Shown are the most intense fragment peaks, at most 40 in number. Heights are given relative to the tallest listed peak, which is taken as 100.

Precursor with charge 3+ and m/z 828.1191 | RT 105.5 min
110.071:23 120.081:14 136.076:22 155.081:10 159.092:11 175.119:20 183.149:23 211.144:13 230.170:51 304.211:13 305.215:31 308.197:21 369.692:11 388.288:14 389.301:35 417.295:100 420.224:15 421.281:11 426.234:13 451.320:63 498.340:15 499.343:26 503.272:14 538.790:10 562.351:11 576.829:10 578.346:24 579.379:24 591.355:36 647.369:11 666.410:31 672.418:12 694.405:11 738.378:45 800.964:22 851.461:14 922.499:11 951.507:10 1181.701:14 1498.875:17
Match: (tmtpro)-SSVC(cam)LATALNPIEQDQK(tmtpro)
Certainty: very high
Close rivals: n/a
Chemical formula: C94[13C]14H182N24[15N]4O35S
Calculated monoisotopic mass: 2481.3394 Da
Mass error: -1.6 ppm
Intensity explained: 28%
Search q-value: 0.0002
Measured neutral mass: 2481.335 Da
Marked peaks: 305.215 = intact tag, 451.320 = y1, 562.351 = y2-NH3, 578.346 = b3, 579.379 = y2, 694.405 = y3, 738.378 = b4, 851.461 = b5, 922.499 = b6, 951.507 = y5

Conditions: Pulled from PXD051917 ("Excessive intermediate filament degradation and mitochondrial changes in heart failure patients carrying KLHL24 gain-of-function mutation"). This one is from Homo sapiens. Proteolysis was carried out with trypsin. Fragmentation: HCD; instrument: Orbitrap Exploris 480.